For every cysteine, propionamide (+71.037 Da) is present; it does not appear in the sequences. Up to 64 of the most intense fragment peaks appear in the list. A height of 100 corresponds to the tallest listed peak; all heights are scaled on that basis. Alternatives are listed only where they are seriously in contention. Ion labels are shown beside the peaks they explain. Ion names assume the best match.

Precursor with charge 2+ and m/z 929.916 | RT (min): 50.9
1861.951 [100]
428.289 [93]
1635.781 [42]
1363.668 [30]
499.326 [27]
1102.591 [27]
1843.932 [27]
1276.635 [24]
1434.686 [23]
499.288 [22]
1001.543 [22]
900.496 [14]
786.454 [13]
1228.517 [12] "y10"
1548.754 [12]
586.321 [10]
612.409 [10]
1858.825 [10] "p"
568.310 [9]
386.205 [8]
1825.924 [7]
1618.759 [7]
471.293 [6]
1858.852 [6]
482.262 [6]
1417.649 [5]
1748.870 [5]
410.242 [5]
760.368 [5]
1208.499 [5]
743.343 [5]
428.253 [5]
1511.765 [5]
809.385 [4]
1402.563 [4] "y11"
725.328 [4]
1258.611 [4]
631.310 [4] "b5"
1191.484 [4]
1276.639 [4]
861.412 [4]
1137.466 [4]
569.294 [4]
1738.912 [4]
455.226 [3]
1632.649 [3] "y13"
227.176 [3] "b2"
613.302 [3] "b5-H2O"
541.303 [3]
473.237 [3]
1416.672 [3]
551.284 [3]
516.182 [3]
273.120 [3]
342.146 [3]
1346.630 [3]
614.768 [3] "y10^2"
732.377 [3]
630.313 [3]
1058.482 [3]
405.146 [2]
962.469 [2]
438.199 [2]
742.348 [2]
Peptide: LLTECPPM(ox)MDTEYTK
Confidence in the match: long shot, 30%
Other contenders: LLTECPPMM(ox)DTEYTK [long shot, 30%]
Neutral mass: 1857.817 Da

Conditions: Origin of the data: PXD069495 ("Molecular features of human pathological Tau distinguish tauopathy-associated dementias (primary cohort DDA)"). Species: Homo sapiens. Sample details: material: cerebral cortex; clinical group: chronic traumatic encephalopathy; extract: sarkosyl-insoluble fraction. The sample was digested using trypsin. Data were collected on timsTOF Pro.